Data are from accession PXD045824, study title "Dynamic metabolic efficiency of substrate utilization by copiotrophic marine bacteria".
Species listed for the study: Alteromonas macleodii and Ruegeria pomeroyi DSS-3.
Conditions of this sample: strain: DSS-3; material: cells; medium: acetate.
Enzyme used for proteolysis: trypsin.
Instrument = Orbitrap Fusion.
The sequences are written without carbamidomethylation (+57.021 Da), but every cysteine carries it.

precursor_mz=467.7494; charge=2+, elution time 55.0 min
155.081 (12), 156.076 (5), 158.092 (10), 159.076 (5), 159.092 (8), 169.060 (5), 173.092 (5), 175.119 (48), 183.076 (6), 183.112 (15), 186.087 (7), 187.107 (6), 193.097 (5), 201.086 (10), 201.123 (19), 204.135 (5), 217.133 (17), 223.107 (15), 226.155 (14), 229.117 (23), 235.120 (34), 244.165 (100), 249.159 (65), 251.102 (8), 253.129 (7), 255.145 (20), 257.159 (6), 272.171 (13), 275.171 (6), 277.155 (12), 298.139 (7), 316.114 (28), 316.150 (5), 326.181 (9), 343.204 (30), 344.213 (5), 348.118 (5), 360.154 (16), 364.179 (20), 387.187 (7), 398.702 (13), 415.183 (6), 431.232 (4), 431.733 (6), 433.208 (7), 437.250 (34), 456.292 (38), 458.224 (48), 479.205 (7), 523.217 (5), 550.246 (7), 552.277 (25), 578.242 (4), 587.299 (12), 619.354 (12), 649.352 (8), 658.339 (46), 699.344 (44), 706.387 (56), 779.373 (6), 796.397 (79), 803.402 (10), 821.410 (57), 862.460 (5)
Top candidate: IDSYIAPR, probability 0.90
Calculated mass: 933.4920 Da; Precursor mass error: -8.3 ppm; Share of listed intensity explained: 31%; Backbone bonds with an ion: 7 of 7; Protein: Peptidase M15A C-terminal domain-containing protein (SPO1288, Q5LTX2); Position in protein: 170-177; Stretches of unproven order: none
Fragment annotation:
y1+: 175.119
y2+: 272.171
y3+: 343.204
y4+: 456.292
y5+: 619.354
y6+: 706.387
y7+: 821.410
b2+: 229.117
b3+: 316.150
b4+: 479.205
y1-NH3+: 158.092
y2-NH3+: 255.145
y3-NH3+: 326.181
y7-H2O+: 803.402
b3-H2O+: 298.139
a2+: 201.123